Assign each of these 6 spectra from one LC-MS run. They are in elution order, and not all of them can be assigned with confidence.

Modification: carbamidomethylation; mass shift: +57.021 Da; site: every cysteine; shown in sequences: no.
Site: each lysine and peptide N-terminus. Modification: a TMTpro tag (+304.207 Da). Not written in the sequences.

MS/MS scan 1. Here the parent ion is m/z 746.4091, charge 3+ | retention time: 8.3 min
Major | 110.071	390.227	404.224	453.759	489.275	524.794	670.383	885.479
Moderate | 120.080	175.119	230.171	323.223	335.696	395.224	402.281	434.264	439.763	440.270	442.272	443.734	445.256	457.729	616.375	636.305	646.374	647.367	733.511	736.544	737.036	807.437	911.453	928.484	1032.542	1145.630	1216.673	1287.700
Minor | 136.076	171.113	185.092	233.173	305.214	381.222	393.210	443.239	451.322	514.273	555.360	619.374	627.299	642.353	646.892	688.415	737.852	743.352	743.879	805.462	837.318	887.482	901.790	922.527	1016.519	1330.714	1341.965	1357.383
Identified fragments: 110.071 -> imm H | 120.080 -> imm F | 171.113 -> int VA | 175.119 -> y1 | 305.214 -> intact tag | 335.696 -> b3^2 | 395.224 -> b4-18^2 | 404.224 -> b4^2 | 442.272 -> b1 | 453.759 -> b5^2 | 489.275 -> b6^2 | 524.794 -> b7^2 | 555.360 -> b2 | 670.383 -> b3 | 807.437 -> b4
Possible peptides:
* HLDHVAALFPGDVDRLR via the M+2 peak [90%]
Organism: Homo sapiens

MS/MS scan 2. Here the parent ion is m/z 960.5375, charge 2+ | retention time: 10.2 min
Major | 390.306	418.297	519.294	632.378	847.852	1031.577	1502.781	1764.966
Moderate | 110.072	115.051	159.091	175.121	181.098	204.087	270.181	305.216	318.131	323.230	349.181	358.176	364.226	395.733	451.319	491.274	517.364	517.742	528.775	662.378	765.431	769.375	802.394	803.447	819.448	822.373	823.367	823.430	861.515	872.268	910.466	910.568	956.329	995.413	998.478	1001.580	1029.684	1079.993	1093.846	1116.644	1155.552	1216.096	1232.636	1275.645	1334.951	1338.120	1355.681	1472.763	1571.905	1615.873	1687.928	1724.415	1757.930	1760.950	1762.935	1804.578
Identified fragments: 175.121 -> y1 | 270.181 -> int VLG | 305.216 -> intact tag | 349.181 -> y3 | 390.306 -> a1 | 418.297 -> b1 | 519.294 -> y5 | 632.378 -> y6 | 1031.577 -> y10 | 1275.645 -> y12 | 1502.781 -> y14 | 1571.905 -> b12
Possible peptides:
* ILNEDNSVVLGISSR [99%]
Organism: Homo sapiens

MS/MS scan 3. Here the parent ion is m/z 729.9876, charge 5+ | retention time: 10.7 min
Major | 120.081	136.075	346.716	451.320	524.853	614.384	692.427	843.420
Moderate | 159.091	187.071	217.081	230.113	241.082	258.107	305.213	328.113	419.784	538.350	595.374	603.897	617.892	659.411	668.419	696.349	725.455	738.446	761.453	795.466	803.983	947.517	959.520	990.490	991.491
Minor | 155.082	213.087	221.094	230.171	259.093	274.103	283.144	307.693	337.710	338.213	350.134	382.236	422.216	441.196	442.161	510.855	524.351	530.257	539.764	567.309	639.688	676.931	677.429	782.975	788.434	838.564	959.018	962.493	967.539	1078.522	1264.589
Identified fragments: 120.081 -> imm F | 136.075 -> imm Y | 159.091 -> imm W | 187.071 -> int GE | 213.087 -> int N[Deamidated]P | 221.094 -> int YG | 230.113 -> int TQ | 241.082 -> int EE-18 | 258.107 -> int QE | 259.093 -> int EE | 305.213 -> intact tag | 307.693 -> y2^2 | 328.113 -> int N[Deamidated]PD | 350.134 -> int EYG | 419.784 -> b2^2 | 441.196 -> int PDDI | 451.320 -> y1 | 524.853 -> b4^2 | 614.384 -> y2 | 617.892 -> b5^2 | 659.411 -> b6-18^2 | 668.419 -> b6^2 | 761.453 -> y3 | 795.466 -> b8-17^2 | 803.983 -> b8^2 | 838.564 -> b2 | 947.517 -> y5 | 959.018 -> b11-17^2 | 959.520 -> b11-17^2 iso1 | 967.539 -> b11^2
Possible peptides:
* TKPIWTRN[Deamidated]PDDITQEEYGEFYK via the M+2 peak [80%]
* another sequence or form [20%]

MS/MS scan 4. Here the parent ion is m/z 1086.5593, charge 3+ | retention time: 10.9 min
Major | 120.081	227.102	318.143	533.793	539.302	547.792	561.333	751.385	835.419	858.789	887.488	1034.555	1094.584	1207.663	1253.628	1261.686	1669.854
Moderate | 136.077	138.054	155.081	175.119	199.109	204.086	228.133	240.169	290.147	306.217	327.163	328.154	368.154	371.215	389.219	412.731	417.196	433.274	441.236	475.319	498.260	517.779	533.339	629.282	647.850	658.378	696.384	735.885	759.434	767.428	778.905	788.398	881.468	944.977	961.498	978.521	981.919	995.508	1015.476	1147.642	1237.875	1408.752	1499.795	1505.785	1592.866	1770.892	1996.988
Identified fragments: 120.081 -> imm F | 136.077 -> imm Y | 155.081 -> int PG | 175.119 -> y1 | 199.109 -> int PT | 227.102 -> int PE | 228.133 -> int IN | 318.143 -> int PGY | 327.163 -> int QPT | 389.219 -> int QFI | 433.274 -> b1 | 533.339 -> a2 | 539.302 -> y4 | 561.333 -> b2 | 658.378 -> b3 | 751.385 -> y6 | 759.434 -> b4 | 835.419 -> y15^2 | 887.488 -> b5 | 961.498 -> y8-17 | 978.521 -> y8 | 1034.555 -> b6 | 1147.642 -> b7 | 1253.628 -> y11 | 1261.686 -> b8 | 1669.854 -> y15 | 1770.892 -> y16 | 1996.988 -> y18
Possible peptides:
* QQPTQFINPETPGYVGFANLPN[Deamidated]QVHR [98%]
Organism: Homo sapiens

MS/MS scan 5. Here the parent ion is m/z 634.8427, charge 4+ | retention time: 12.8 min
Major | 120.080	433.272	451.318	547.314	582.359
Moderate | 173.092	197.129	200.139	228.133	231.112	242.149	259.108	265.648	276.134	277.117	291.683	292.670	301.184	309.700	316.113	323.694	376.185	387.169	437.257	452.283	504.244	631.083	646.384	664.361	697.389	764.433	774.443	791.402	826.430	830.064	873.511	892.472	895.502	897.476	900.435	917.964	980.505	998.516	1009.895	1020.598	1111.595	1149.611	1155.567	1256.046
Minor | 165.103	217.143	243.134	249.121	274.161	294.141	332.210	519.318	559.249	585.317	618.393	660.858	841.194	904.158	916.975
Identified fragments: 120.080 -> imm F | 173.092 -> int TA | 200.139 -> int VQ-28 | 228.133 -> int VQ | 242.149 -> int QL | 249.121 -> int FE-28 | 259.108 -> int FE-18 | 276.134 -> int FQ | 277.117 -> int FE | 291.683 -> y2^2 | 316.113 -> int AED | 376.185 -> int VFE | 433.272 -> b1 | 451.318 -> y1 | 504.244 -> int QVFE | 519.318 -> a2 | 547.314 -> b2 | 582.359 -> y2 | 618.393 -> a3 | 646.384 -> b3 | 697.389 -> y3 | 774.443 -> b4 | 826.430 -> y4 | 873.511 -> b5 | 897.476 -> y5 | 980.505 -> y6-18 | 998.516 -> y6 | 1111.595 -> y7 | 1149.611 -> b7
Possible peptides:
* QNVQVFEFQLTAEDMK via the M+1 peak [99%]
Organism: Homo sapiens

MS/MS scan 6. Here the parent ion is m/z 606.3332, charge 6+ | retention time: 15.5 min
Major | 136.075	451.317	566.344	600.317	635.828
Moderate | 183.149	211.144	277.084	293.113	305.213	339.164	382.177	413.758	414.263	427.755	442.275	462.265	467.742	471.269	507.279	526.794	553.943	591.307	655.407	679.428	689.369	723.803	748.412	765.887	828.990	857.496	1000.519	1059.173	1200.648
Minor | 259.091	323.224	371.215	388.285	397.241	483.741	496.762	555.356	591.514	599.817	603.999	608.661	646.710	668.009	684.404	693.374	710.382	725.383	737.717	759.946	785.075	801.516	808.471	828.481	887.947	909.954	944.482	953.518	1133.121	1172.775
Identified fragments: 136.075 -> imm Y | 183.149 -> int LP-28 | 211.144 -> int LP | 259.091 -> int EE | 293.113 -> int YE | 305.213 -> intact tag | 371.215 -> b4^2 | 427.755 -> b5^2 | 442.275 -> b1 | 451.317 -> y1 | 462.265 -> b6-18^2 | 471.269 -> b6^2 | 526.794 -> b7-18^2 | 555.356 -> b2 | 566.344 -> y2 | 591.307 -> b8-18^2 | 600.317 -> b8^2 | 635.828 -> b9^2 | 679.428 -> y3 | 684.404 -> b3 | 808.471 -> y4 | 953.518 -> y5-18
Possible peptides:
* HLEGLSEEAIMELN[Deamidated]LPTGIPIVYELDK [65%]
* HLEGLSEEAIMELNLPTGIPIVYELDK via the M+1 peak [25%]
The extra dalton could be deamidation or an isotope peak.
Organism: Homo sapiens

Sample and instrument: This one is from Homo sapiens. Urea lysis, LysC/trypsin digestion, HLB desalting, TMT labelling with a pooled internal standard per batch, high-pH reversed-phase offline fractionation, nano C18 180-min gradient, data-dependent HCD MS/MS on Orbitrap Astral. Proteolytic enzyme: trypsin. Spectra were acquired by HCD fragmentation; the instrument was Orbitrap Astral.